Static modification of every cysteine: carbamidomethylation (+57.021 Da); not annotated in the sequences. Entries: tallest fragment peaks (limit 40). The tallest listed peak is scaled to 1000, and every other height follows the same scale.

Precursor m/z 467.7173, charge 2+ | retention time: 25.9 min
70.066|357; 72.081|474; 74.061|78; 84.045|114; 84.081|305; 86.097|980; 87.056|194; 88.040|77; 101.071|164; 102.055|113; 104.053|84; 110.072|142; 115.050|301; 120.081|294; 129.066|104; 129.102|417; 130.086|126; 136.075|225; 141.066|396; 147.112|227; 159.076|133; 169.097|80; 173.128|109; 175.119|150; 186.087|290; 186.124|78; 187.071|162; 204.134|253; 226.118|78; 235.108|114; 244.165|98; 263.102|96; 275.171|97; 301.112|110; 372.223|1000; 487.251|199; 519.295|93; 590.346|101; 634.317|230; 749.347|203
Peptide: QGDFDPGAK
Confidence: 0.98
Modified residues: none
Precursor mass error: +0.9 ppm
Explained intensity: 48%
Cleavages seen: 6 of 8
Precursor neutral mass: 933.420 Da
Specificity: one end was not made by the enzyme
Labelled peaks: 147.112 y1; 275.171 y3; 372.223 y4; 487.251 y5; 634.317 y6; 749.347 y7; 186.087 b2; 301.112 b3; 129.102 y1-H2O; 130.086 y1-NH3; 101.071 a1; 226.118 internal PGA; 70.066 imm(P); 84.045 imm(Q-NH3); 84.081 imm(K-NH3); 88.040 imm(D); 120.081 imm(F)

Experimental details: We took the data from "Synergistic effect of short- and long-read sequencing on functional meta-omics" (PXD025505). Peptides were produced with trypsin as the protease. Analysis was carried out on Q Exactive HF.